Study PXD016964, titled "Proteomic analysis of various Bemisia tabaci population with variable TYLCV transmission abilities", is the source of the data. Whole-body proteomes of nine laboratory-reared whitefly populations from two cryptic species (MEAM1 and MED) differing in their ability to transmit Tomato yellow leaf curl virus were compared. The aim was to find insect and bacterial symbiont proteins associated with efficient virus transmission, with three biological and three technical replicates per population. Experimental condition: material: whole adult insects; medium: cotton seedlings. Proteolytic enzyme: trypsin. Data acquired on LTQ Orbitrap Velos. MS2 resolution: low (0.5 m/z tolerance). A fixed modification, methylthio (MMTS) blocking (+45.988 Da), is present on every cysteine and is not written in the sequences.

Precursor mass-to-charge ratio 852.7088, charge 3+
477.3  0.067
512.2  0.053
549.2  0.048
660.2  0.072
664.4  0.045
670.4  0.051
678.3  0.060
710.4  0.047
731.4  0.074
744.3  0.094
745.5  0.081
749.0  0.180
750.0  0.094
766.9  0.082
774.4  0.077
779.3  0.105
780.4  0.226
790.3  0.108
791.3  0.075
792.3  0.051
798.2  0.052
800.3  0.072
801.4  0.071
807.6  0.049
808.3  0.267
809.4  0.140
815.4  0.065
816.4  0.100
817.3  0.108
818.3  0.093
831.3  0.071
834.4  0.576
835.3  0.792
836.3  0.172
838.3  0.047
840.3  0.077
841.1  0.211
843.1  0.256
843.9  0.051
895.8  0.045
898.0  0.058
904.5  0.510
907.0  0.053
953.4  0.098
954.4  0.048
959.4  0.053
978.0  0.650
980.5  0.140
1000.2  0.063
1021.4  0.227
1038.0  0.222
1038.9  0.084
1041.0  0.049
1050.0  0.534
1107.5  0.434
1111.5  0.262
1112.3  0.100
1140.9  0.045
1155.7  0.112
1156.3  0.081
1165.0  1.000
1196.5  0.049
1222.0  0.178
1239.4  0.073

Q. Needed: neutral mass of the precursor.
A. (m/z − 1.00728) × 3 = 2555.105 Da.

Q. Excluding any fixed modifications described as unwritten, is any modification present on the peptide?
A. None to report.

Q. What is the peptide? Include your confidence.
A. LNDDGSFTFGYEAADGSFKEETR 99%

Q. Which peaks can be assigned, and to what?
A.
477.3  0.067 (y8^2+)
512.2  0.053 (n/a)
549.2  0.048 (n/a)
660.2  0.072 (n/a)
664.4  0.045 (n/a)
670.4  0.051 (y12^2+)
678.3  0.060 (n/a)
710.4  0.047 (n/a)
731.4  0.074 (n/a)
744.3  0.094 (n/a)
745.5  0.081 (n/a)
749.0  0.180 (n/a)
750.0  0.094 (n/a)
766.9  0.082 (n/a)
774.4  0.077 (n/a)
779.3  0.105 (n/a)
780.4  0.226 (y14^2+)
790.3  0.108 (n/a)
791.3  0.075 (n/a)
792.3  0.051 (n/a)
798.2  0.052 (n/a)
800.3  0.072 (n/a)
801.4  0.071 (n/a)
807.6  0.049 (n/a)
808.3  0.267 (n/a)
809.4  0.140 (n/a)
815.4  0.065 (n/a)
816.4  0.100 (n/a)
817.3  0.108 (n/a)
818.3  0.093 (n/a)
831.3  0.071 (n/a)
834.4  0.576 (n/a)
835.3  0.792 (n/a)
836.3  0.172 (n/a)
838.3  0.047 (n/a)
840.3  0.077 (n/a)
841.1  0.211 (n/a)
843.1  0.256 (n/a)
843.9  0.051 (n/a)
895.8  0.045 (n/a)
898.0  0.058 (n/a)
904.5  0.510 (y16^2+)
907.0  0.053 (n/a)
953.4  0.098 (y8)
954.4  0.048 (y8 isotope)
959.4  0.053 (n/a)
978.0  0.650 (y17^2+)
980.5  0.140 (n/a)
1000.2  0.063 (n/a)
1021.4  0.227 (y18^2+)
1038.0  0.222 (n/a)
1038.9  0.084 (n/a)
1041.0  0.049 (n/a)
1050.0  0.534 (y19^2+)
1107.5  0.434 (y20^2+)
1111.5  0.262 (n/a)
1112.3  0.100 (n/a)
1140.9  0.045 (b21^2+)
1155.7  0.112 (n/a)
1156.3  0.081 (n/a)
1165.0  1.000 (y21^2+)
1196.5  0.049 (n/a)
1222.0  0.178 (y22^2+)
1239.4  0.073 (n/a)

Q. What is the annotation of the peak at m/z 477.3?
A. Assignment for m/z 477.3: y8^2+, i.e. the last 8 residues (GSFKEETR), charge 2+.

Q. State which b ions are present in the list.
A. b21.